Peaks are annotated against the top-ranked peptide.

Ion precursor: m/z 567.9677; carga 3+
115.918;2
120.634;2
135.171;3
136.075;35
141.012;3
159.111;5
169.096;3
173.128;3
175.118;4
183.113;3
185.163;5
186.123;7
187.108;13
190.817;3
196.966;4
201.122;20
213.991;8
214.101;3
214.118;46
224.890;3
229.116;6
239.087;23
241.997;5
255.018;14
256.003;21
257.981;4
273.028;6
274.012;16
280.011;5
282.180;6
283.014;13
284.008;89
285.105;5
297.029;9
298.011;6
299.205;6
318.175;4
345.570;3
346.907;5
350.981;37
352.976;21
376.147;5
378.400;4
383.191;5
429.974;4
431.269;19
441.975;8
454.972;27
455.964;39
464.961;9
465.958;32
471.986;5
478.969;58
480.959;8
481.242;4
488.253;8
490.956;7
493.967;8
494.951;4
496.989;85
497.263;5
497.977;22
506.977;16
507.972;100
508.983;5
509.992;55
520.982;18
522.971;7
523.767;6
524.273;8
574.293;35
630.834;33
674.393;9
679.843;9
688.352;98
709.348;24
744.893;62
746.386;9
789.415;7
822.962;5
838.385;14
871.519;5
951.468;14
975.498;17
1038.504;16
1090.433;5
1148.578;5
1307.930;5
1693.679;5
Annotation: {"y1": 175.118, "a3": 186.123, "b3": 214.118, "y4": 431.269, "y8(2+)": 488.253, "y9(2+)": 523.767, "y10(2+)": 574.293, "y11(2+)": 630.834, "y6": 674.393, "y12-NH3(2+)": 679.843, "y12(2+)": 688.352, "y13(2+)": 744.893, "y7": 789.415, "y8": 975.498}
Proposed peptide: GGVIDITAWDKDAGKR, probability 0.99
PTMs: none; Elemental formula: C74H120N22O24; Monoisotopic mass: 1700.8846 Da; Backbone bonds with an ion: 10 of 15; Protein: Multiple C2 and transmembrane domain-containing protein 1 (MCTP1, Q6DN14); Location: 530-545; Protein's organism: Homo sapiens; Precursor neutral mass: 1700.881 Da; Residues whose order the peaks leave open: G1-V3, K11-D12, A13-K15

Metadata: The sample derives from Homo sapiens. The proteins had been digested by trypsin. Precursors were fragmented using HCD.